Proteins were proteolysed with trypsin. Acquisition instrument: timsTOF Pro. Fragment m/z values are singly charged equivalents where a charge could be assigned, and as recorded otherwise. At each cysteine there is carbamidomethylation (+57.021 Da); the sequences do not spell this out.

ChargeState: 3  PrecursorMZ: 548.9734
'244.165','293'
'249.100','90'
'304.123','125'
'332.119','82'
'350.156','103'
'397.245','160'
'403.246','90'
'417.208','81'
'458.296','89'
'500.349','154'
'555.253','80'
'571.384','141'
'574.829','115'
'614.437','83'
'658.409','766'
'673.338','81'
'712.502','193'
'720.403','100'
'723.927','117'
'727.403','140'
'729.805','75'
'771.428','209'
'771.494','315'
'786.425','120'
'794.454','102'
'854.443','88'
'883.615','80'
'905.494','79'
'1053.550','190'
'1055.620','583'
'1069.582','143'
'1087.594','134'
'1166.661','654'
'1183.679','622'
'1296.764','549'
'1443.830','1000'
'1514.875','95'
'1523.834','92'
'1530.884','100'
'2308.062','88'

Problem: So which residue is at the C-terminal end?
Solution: Lysine, i.e. K.

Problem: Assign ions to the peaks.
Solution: 244.165 is y2, 458.296 is y4, 571.384 is y5, 658.409 is y6, 771.494 is y7, 1055.620 is y9, 1183.679 is y10, 1296.764 is y11, 1443.830 is y12, 1166.661 is y10-NH3, 332.119 is b3-NH3

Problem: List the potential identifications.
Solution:
  SNFLQHFLSLTLPK | very strong, 99%

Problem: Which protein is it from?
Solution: Rotatin (Rttn, Q8R4Y8), residues 2052 to 2065.

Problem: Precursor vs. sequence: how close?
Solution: Compared with the calculated m/z (548.9751), the error amounts to -3.1 ppm.